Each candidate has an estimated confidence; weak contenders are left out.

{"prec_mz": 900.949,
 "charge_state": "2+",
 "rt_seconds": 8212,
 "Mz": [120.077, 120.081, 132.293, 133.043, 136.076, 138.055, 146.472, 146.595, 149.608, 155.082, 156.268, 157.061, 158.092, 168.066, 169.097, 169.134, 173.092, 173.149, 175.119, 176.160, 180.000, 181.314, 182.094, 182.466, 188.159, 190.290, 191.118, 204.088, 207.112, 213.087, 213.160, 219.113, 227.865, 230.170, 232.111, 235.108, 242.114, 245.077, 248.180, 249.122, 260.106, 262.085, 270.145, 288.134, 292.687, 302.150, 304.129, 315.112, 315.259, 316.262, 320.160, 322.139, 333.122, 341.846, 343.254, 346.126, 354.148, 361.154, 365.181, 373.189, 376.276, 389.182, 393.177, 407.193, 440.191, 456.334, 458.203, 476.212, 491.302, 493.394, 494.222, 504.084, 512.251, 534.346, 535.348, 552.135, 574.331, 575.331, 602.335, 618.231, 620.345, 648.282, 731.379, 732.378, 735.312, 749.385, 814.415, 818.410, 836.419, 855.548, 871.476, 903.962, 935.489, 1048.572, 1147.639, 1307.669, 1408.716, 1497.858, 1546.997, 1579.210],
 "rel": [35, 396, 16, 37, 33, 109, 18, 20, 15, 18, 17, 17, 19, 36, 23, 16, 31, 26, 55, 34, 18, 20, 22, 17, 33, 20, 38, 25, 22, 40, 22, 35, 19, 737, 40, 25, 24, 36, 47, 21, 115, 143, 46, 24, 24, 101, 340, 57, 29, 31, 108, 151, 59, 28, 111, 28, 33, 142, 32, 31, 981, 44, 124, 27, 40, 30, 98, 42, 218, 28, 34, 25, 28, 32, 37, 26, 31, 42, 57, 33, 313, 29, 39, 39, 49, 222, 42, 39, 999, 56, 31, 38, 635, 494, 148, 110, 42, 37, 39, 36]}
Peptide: SSFATC(+57.02)VLVSEEDK(+229.16) - confident, 99%
Modifications: carbamidomethylation on C6 and a TMT 6/10/11-plex tag on K14
Formula: C74[13C]4H126N17[15N]O28S
Calculated monoisotopic mass: 1799.8814 Da
Explained intensity: 79%
Bonds covered: 11 of 13
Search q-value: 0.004
Protein match: Fructose-1,6-bisphosphatase 1 (FBP1, P09467)
Residues: 88-101
Taxon: Homo sapiens
Measured neutral mass: 1799.883 Da
Order not fixed by the main ion series: S1-F3
Identified fragments:
ion	m/z
imm(F)	120.081
imm(C(cam))	133.043
int(AT-H2O)	155.082
b_2-H2O+	157.061
int(AT)	173.092
int(FA-CO)	191.118
int(SF-CO)	207.112
int(VL)	213.160
int(FA)	219.113
whole tag	230.170
int(C(+57.02)V-CO)	232.111
int(SF)	235.108
int(ED)	245.077
int(C(+57.02)V)	260.106
int(TC(+57.02))	262.085
int(FAT-H2O)	302.150
b_3-H2O+	304.129
int(ATC(+57.02)-H2O)	315.112
int(FAT)	320.160
b_3+	322.139
int(ATC(+57.02))	333.122
int(SEE)	346.126
int(TC(+57.02)V)	361.154
a_4+	365.181
int(C(+57.02)VL)	373.189
y_1+	376.276
b_4+	393.177
int(SFAT)	407.193
b_5-H2O+	476.212
y_2+	491.302
b_5+	494.222
y_3-H2O+	602.335
y_3+	620.345
y_4-H2O+	731.379
b_7-H2O+	735.312
y_4+	749.385
y_5-H2O+	818.410
y_5+	836.419
y_6+	935.489
y_7+	1048.572
y_8+	1147.639
y_9+	1307.669
y_10+	1408.716

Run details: The analysed material came from Homo sapiens. Sample details: material: lung tissue; clinical group: never-smoker lung adenocarcinoma without EGFR or ALK alteration; extract: tryptic peptides, high-pH reversed-phase fraction, global proteome; fraction: 10. Digested with trypsin. Spectra from Q Exactive, fragmentation method HCD.